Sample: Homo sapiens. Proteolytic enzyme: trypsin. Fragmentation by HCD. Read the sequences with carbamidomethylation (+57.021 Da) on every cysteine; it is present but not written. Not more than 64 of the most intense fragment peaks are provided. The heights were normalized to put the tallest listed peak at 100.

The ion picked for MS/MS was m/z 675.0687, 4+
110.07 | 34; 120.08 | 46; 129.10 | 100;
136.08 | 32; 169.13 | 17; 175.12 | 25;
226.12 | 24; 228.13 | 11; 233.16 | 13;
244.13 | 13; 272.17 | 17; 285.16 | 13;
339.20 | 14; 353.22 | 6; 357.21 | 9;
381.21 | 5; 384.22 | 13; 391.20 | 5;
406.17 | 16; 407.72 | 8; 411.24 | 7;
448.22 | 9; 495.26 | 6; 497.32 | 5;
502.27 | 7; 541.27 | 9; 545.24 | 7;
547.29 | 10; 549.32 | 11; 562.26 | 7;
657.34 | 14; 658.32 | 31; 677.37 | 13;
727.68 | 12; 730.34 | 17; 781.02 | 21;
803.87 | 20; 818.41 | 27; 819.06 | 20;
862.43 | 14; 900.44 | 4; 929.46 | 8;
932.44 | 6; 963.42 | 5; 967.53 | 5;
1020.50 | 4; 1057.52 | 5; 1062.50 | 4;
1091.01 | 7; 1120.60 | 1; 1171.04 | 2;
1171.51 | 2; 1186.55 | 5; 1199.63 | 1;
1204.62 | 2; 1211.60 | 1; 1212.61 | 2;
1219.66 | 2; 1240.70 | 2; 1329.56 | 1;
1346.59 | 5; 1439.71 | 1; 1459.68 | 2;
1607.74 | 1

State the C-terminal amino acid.
It is arginine (R).

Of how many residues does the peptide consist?
A total of 21 residues.

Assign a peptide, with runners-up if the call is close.
#1 DKLCGPYEKFICEQDHQNFLR (99%)

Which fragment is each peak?
110.07 imm. H | 120.08 imm. F | 136.08 imm. Y | 175.12 y1 | 226.12 b2-H2O | 244.13 b2 | 339.20 b3-H2O | 357.21 b3 | 407.72 y6^2 | 549.32 y4 | 677.37 y5 | 727.68 y17^3 | 730.34 y11^2 | 781.02 y18^3 | 803.87 y12^2 | 929.46 y7 | 932.44 y14^2 | 963.42 b8 | 1057.52 y8 | 1062.50 y16^2 | 1091.01 y17^2 | 1186.55 y9 | 1329.56 y10-NH3 | 1346.59 y10 | 1459.68 y11

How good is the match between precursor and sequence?
The calculated m/z equals 675.0692; accordingly, the error equals -0.7 ppm.